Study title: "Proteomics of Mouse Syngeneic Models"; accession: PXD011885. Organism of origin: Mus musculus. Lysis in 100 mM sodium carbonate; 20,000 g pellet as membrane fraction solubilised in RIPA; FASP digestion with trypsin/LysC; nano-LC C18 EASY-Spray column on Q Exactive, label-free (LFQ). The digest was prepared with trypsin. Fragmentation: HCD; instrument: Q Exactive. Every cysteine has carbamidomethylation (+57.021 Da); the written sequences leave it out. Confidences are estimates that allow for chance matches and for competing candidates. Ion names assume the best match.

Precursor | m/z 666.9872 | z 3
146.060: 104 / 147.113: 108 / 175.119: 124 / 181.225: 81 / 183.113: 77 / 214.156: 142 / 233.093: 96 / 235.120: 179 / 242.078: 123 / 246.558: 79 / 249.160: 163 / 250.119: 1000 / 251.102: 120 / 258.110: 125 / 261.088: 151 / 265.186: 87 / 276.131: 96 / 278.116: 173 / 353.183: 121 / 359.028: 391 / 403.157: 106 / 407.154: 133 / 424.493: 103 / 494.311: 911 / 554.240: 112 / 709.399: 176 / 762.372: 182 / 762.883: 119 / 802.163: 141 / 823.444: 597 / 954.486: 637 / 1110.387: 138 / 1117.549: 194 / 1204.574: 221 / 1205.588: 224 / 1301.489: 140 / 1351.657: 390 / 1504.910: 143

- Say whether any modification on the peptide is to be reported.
  No, there is none to report.

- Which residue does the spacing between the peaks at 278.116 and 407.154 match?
  The gap comes to 129.038. The residue that fits is glutamate (E), residue mass 129.043.

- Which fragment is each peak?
  y1 +K at 147.113; y4 +PHL at 494.311; y6 +SQ at 709.399; y7 +N at 823.444; y8 +M at 954.486; y9 +Y at 1117.549; y10 +S at 1204.574; y11 +F at 1351.657; b2 +NY at 278.116; b3 +E at 407.154; b2-NH3 at 261.088; a2 at 250.119; internal-SY-H2O at 233.093; internal-PH at 235.120; internal-SY at 251.102; internal-EQ at 258.110; y10 isotope at 1205.588

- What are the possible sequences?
  NYEQLFSYMNSQPHLK
Match probability: 0.99
Close rivals: none close